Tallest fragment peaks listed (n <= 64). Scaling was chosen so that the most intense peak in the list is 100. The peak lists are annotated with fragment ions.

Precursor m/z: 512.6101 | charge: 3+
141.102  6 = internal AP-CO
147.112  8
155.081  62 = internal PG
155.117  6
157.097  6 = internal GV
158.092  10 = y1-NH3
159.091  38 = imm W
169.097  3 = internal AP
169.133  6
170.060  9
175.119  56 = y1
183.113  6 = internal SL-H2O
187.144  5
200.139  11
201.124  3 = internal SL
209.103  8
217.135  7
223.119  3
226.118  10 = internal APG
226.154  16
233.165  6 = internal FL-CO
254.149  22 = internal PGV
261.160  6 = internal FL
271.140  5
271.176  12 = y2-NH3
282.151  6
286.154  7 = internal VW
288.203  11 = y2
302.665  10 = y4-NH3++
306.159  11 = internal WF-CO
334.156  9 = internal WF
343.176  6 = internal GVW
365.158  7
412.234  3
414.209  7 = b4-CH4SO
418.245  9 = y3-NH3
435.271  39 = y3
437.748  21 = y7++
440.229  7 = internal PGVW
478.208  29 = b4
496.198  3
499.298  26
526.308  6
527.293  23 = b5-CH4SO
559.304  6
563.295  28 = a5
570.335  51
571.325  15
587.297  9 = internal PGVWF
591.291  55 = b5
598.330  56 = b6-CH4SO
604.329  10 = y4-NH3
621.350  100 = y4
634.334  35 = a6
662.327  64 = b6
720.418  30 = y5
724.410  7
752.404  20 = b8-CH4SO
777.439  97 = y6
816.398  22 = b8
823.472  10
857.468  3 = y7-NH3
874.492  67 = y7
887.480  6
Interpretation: M[+15.9949]RSSLAPGVWFLR
Estimated confidence: firm, 99%
PTMs: oxidation on M1
Elemental formula: C70H110N20O17S
Share of listed intensity explained: 82%
Backbone bonds with an ion: 9 of 12
Precursor neutral mass: 1534.808 Da

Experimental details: The specimen is from Equus caballus. Digestion was done with trypsin. Fragmentation = HCD.